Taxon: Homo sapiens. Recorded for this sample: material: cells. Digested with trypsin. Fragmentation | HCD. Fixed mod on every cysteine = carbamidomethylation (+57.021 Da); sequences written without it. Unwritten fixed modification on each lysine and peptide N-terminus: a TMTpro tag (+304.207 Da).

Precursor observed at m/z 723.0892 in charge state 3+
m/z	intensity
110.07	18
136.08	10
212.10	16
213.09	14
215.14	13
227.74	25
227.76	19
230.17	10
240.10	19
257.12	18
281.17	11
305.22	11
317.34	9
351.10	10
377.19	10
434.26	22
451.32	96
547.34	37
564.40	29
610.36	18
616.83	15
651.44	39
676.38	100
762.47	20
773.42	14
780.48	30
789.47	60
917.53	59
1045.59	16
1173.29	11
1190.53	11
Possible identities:
1. EIELQQQTIESLK | 99%
Modified residues: only the fixed ones
Chemical formula: C83[13C]14H165N19[15N]4O31
Error: +3.0 ppm
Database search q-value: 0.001
Protein: KN motif and ankyrin repeat domain-containing protein 1 (KANK1, Q14678)
Position in protein: 454-466
Precursor neutral mass: 2166.246 Da
Stretches of unproven order: Q7-I9
Fragment annotation:
215.14 int(TI)
257.12 int(QQ)
305.22 intact tag
434.26 b1
451.32 y1
547.34 b2
564.40 y2
651.44 y3
676.38 b3
762.47 y4-18
780.48 y4
789.47 b4
917.53 b5
1045.59 b6